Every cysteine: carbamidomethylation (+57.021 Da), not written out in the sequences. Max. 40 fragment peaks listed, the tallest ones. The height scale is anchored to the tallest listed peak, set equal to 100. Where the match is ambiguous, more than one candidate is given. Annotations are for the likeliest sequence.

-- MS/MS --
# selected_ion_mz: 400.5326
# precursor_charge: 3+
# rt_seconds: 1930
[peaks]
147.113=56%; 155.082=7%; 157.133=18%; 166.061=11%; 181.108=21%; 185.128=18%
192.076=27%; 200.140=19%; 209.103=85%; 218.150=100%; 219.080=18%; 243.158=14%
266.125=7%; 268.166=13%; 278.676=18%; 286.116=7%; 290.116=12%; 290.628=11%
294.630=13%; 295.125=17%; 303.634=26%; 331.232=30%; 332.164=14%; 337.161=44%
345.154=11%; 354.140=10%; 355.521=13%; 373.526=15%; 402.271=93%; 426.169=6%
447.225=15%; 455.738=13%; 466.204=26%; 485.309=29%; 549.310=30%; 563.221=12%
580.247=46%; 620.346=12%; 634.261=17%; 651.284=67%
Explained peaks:
147.113 → y1
218.150 → y2
331.232 → y3
402.271 → y4
549.310 → y5
620.346 → y6
209.103 → b2
337.161 → b3
466.204 → b4
580.247 → b5
290.628 → b5^2+
651.284 → b6
200.140 → y2-18
485.309 → y5-64
563.221 → b5-17
634.261 → b6-17
181.108 → a2
157.133 → AI-28 internal
185.128 → AI internal
219.080 → AM[Oxidation] internal
266.125 → HQ internal
290.116 → AM[Oxidation]A internal
332.164 → M[Oxidation]AI internal
Matches: {"AHQENAM[Oxidation]AIAK": "99%"}
Explained intensity: 77%
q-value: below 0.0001
Observed mass: 1198.576 Da
Order not fixed by the main ion series: A1-H2

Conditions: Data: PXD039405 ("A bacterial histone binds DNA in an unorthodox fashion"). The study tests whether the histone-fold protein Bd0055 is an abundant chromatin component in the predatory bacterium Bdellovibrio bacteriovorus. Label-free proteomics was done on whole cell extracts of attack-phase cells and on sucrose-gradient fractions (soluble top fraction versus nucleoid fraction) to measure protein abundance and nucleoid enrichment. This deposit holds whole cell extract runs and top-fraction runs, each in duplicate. Experimental condition: organism: Bdellovibrio bacteriovorus; material: cells; extract: whole cell extract; method: Q Exactive, HCD, 120 min gradient. Proteins were subjected to digestion with trypsin. The method of fragmentation was HCD.